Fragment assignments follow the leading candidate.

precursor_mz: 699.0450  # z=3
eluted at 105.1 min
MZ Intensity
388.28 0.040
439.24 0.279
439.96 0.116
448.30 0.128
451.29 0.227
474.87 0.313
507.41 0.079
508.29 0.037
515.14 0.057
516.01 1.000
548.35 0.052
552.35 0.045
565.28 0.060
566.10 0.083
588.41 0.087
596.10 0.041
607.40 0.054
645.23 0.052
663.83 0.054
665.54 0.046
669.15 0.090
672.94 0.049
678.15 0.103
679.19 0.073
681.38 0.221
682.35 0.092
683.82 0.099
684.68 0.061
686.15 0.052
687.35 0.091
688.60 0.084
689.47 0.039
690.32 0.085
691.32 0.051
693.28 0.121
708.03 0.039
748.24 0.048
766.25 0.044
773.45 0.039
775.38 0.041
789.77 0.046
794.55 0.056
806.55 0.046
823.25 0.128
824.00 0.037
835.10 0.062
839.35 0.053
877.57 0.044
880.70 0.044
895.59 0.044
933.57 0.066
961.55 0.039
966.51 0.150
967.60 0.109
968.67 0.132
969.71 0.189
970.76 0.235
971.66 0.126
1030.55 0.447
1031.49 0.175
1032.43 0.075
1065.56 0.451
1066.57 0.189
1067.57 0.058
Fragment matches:
mz,ion
451.29,y(1) +K[TMTpro]
588.41,y(2) +H
773.45,y(4) +AN
933.57,y(5) +C[Carbamidomethyl]
1030.55,y(6) +P
516.01,y(6)++
565.28,y(7)++ +V
708.03,y(10)++ +LTA
681.38,b(3) +[TMTpro]-NFD
794.55,b(4) +L
895.59,b(5) +T
966.51,b(6) +A
1065.56,b(7) +V
823.25,b(12)++
548.35,b(2)-H2O
877.57,b(5)-H2O
474.87,b(6)-H2O++
688.60,b(10)-H2O++
693.28,precursor-H2O+++
682.35,b(3) M+1
967.60,b(6) M+1
1031.49,y(6) M+1
1066.57,b(7) M+1
Possible sequences:
#1 [TMTpro]-NFDLTAVPC[Carbamidomethyl]ANHK[TMTpro] (firm)
PTMs: a TMTpro tag on the N-terminus, carbamidomethylation on C9 and a TMTpro tag on K13
Formula: C80[13C]14H149N21[15N]4O26S
Matched intensity: 57%
Bonds covered: 9 of 12
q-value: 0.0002
Protein's organism: Homo sapiens
Residues the ladder does not order: N1-D3, A10-N11

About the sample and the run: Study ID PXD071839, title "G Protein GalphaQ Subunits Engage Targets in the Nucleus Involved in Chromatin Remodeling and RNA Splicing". Derived from Homo sapiens. Experimental condition: strain: HEK293A; material: cells; extract: streptavidin pulldown of biotinylated proteins; multiplexed conditions: Galphaq(Q209L)-TurboID, Galphaq(wild type)-TurboID, TurboID-CaaX control. Proteolytic enzyme: trypsin. The instrument was Orbitrap Fusion, and the fragmentation method was CID. Fragment masses are of low resolution, good to about 0.5 m/z.